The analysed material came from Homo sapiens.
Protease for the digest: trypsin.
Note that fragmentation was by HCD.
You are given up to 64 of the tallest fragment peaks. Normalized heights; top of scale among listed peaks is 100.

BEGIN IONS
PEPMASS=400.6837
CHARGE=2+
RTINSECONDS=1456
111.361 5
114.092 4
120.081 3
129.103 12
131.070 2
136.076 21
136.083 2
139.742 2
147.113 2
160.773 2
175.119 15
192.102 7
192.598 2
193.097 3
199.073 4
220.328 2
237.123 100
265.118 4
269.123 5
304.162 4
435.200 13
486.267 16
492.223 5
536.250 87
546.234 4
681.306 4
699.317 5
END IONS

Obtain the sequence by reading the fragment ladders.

The precursor at m/z 400.6837 with charge 2+ has a neutral mass of 799.353 Da.

We read the y series from the C-terminus, starting from water plus a proton (19.018):
y1 175.119: +156.101 = R
y2 304.162: +129.043 = E
y3 435.200: +131.038 = M
y4 536.250: +101.050 = T
y5 699.317: +163.067 = Y
From the last y ion up to MH+: 101.04 = T

Peptide: TYTMER | calculated mass: 799.353 Da.

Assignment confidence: 99%
Explained peaks:
175.119	y(1)
304.162	y(2)
435.200	y(3)
536.250	y(4)
699.317	y(5)
265.118	b(2)
681.306	y(5)-H2O
237.123	a(2)
136.076	imm(Y)